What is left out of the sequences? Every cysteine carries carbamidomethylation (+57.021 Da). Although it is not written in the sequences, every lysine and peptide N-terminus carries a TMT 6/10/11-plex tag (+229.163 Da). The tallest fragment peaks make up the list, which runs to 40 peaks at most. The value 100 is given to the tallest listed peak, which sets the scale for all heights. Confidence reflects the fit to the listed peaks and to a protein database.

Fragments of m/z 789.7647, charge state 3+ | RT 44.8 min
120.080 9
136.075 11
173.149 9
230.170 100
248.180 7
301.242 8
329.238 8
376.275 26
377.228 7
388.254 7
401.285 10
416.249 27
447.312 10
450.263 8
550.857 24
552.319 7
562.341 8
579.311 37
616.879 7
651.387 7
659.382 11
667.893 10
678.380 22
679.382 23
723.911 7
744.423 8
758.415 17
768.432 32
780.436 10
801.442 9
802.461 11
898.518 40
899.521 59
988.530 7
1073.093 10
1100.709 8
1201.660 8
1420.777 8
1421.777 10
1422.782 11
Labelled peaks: tag ion at 230.170, p-CH4SO³⁺ at 768.432, y1 at 376.275, b9²⁺ at 780.436, b1 at 329.238, y3 at 562.341, a1 at 301.242
Candidates, best first:
- VSWEEVKNEM[Oxidation]VGEK: 90%
Modifications: oxidation on M10
Molecular formula: C96[13C]12H174N21[15N]3O32S
Theoretical neutral mass: 2366.2760 Da
Bonds covered: 4 of 13
Observed mass: 2366.272 Da
Residues the ladder does not order: S2-E9, M10-V11, G12-E13

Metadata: Sample source (organism): Homo sapiens. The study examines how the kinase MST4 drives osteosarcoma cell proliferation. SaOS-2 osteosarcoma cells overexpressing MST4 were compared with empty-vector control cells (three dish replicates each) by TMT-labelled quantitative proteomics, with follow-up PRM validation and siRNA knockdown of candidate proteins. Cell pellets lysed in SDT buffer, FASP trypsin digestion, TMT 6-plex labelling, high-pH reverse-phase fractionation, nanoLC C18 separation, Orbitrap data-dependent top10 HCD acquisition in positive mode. Sample details: strain: SaOS-2; material: osteosarcoma cells; tmt mix: MST4 overexpression and empty vector control, three replicates each. Protease used: trypsin. MS/MS on Orbitrap Fusion, fragmentation by HCD.